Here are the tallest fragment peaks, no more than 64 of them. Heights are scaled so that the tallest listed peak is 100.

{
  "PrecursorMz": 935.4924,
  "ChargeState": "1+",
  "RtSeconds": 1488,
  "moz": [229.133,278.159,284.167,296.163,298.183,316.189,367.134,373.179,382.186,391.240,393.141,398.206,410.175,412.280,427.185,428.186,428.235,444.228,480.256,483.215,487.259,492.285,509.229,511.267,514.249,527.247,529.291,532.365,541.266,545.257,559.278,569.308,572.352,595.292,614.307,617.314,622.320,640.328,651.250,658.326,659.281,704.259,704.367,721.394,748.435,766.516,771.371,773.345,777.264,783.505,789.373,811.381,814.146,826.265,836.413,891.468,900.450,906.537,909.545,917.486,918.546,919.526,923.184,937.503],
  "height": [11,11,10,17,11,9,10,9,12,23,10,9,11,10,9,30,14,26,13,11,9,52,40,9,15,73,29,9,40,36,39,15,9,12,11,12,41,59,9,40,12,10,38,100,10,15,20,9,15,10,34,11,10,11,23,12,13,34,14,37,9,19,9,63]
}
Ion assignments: y2 at 278.159 | y3 at 391.240 | y4 at 492.285 | y6 at 721.394 | y7 at 836.413 | b5 at 545.257 | b6 at 658.326 | b7 at 789.373 | y6-17 at 704.367 | b4-17 at 427.185 | b5-18 at 527.247 | b6-18 at 640.328 | b7-18 at 771.371 | precursor-18 at 917.486 | int. TTL at 316.189
Best hit: VDQTTLMK - high
PTMs: none; Formula: C39H70N10O14S; Error: +6.2 ppm; Matched intensity: 41%; Backbone bonds with an ion: 6 of 7; Protein match: Transformation/transcription domain-associated protein (TRRAP, Q9Y4A5); Protein positions: 12-19; Measured neutral mass: 934.485 Da; Order not fixed by the main ion series: Q3-T4

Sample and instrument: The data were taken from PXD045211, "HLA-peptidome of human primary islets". Species sampled: Homo sapiens. Experimental condition: material: pancreatic islets; clinical group: non-diabetic donor; treatment: none (untreated); extract: HLA class I-bound peptides (W6/32 immunoprecipitation). No digest: the peptides were measured without adding a protease. Recorded on timsTOF SCP.